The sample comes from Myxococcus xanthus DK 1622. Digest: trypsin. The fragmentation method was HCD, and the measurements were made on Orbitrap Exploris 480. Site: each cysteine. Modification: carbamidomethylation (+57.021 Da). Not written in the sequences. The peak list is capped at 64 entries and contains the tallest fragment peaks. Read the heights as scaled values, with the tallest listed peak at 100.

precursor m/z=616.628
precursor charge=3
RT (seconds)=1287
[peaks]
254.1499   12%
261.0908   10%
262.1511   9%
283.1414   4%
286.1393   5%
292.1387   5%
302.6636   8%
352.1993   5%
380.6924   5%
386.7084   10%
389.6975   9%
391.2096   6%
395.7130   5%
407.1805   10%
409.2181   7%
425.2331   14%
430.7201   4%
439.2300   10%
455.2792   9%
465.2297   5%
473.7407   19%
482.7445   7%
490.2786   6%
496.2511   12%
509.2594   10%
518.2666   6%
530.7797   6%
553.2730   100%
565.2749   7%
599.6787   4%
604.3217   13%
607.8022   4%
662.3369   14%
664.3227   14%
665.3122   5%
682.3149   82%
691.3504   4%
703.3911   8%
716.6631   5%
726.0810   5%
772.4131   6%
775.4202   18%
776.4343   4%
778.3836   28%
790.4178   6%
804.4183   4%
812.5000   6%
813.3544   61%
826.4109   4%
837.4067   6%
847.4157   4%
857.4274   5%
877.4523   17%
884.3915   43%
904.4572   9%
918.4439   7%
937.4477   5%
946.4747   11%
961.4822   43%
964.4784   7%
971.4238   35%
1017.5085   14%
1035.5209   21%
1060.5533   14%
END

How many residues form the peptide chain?
The peptide has 18 residues.

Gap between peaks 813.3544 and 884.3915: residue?
The distance between the peaks is 71.0371, which fits the residue mass of alanine (A), 71.0371.

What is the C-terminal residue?
Arginine [R].

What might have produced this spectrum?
{"SSPGHVVNVSAMEGSFSR": 0.99}

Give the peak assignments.
  553.2730 y5
  682.3149 y6
  813.3544 y7
  884.3915 y8
  971.4238 y9
  778.3836 b8
  1035.5209 b11
  473.7407 b10-H2O++
  877.4523 b9
  1017.5085 b11-H2O
  604.3217 int. PGHVVN
  496.2511 y4
  946.4747 b10-H2O
  509.2594 b11-H2O++
  261.0908 int. ME
  439.2300 b9++
  407.1805 y7++
  262.1511 y2
  389.6975 b8++
  409.2181 y3
  482.7445 b10++
  565.2749 b6
  964.4784 b10
  490.2786 int. PGHVV
  391.2096 y3-H2O
  837.4067 y16++
  518.2666 b11++
  292.1387 int. PGH
  380.6924 b8-H2O++
  283.1414 b6++
  430.7201 b9-NH3++

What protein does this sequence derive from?
Oxidoreductase, short chain dehydrogenase/reductase family (MXAN_1171, Q1DD42), residues 408 to 425.

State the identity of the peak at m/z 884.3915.
The peak at m/z 884.3915 is assigned to y8, which represents the last 8 residues (AMEGSFSR), charge 1+.